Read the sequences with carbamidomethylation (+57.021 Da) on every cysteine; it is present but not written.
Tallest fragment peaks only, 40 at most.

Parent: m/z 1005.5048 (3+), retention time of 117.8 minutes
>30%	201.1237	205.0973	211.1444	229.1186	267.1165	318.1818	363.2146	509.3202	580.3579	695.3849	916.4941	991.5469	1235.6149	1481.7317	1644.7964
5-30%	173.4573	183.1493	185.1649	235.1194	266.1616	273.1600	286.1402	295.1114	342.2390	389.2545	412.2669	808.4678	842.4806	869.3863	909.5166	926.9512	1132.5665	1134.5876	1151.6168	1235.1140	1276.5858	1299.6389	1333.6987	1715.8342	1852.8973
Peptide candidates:
  FGIVEGLMTTIHAYTNDQNTLDAPHKK: 0.99
Mods: none; Error: -1.4 ppm; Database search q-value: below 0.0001; Protein: Glyceraldehyde-3-phosphate dehydrogenase (gap, D5RAR0)
Peak assignments: 318.1818 [b3+]; 509.3202 [y4+]; 580.3579 [y5+]; 205.0973 [b2+]; 1235.6149 [y22++ iso1]; 1644.7964 [y14+]; 229.1186 [internal VE]; 1481.7317 [y13+]; 363.2146 [internal PHK]; 695.3849 [y6+]; 201.1237 [internal VE-CO]; 412.2669 [y3+]; 1715.8342 [y15+]; 235.1194 [internal PH]; 1151.6168 [y10+]; 1299.6389 [y23++]; 808.4678 [y7+]; 266.1616 [internal HK]; 1235.1140 [y22++]; 1134.5876 [y10-NH3+]; 1852.8973 [y16+]; 926.9512 [y16++]; 286.1402 [internal VEG]; 909.5166 [y8+]

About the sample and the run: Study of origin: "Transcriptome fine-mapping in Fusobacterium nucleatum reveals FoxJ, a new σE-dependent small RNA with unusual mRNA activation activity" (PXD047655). Organism of origin: Fusobacterium nucleatum subsp. nucleatum ATCC 23726. Sample details: strain: ATCC 23726; material: cells; genome: NZ_CP028109.1. Protease used: trypsin. Acquisition details: instrument Orbitrap Fusion, fragmentation HCD.